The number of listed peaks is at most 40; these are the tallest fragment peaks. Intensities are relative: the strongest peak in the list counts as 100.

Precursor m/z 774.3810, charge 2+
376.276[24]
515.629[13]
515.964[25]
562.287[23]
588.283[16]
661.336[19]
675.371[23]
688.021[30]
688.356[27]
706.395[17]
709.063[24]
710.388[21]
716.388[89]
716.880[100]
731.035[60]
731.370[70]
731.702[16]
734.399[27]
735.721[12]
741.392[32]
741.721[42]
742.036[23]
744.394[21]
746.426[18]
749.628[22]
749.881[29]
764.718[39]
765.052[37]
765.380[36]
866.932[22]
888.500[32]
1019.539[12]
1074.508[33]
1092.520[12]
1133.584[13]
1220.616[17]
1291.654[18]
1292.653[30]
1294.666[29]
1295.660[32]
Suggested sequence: (tmt)-SNMLS(ph)NSEK(tmt)
Confidence in the match: confident, 98%
Modifications: a TMT 6/10/11-plex tag on the N-terminus, phosphorylation on S5 and a TMT 6/10/11-plex tag on K9
Molecular formula: C55[13C]8H109N14[15N]2O24PS
Calculated monoisotopic mass: 1546.7468 Da
Bonds covered: 4 of 8
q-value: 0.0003
Protein: Bromodomain protein, putative (PF3D7_1234100, Q8I581)
Residues: 951-959
Protein's organism: Plasmodium falciparum
Annotated peaks: 765.380 is prec-H2O²⁺; 1074.508 is b8-H3PO4; 888.500 is y6-H3PO4; 376.276 is y1; 562.287 is b3; 675.371 is b4; 744.394 is b5-H3PO4; 706.395 is y4; 1133.584 is y8-H3PO4; 1019.539 is y7-H3PO4

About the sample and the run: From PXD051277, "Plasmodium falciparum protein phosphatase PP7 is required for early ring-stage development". Source organism: Plasmodium falciparum 3D7. Sample conditions: strain: 3D7 DiCre PP7-HA:loxP; material: schizonts (saponin-lysed parasite pellet); medium: RPMI 1640 with Albumax II in human erythrocytes; extract: SMOAC phosphopeptide enrichment, basic reversed-phase fractionation; tmt channels: vehicle (DMSO) vs rapamycin-induced PP7 disruption, 5 each; fraction: fraction 4. The protein sample was treated with trypsin for digestion. Tandem mass spectra were obtained on Orbitrap Eclipse by means of CID fragmentation.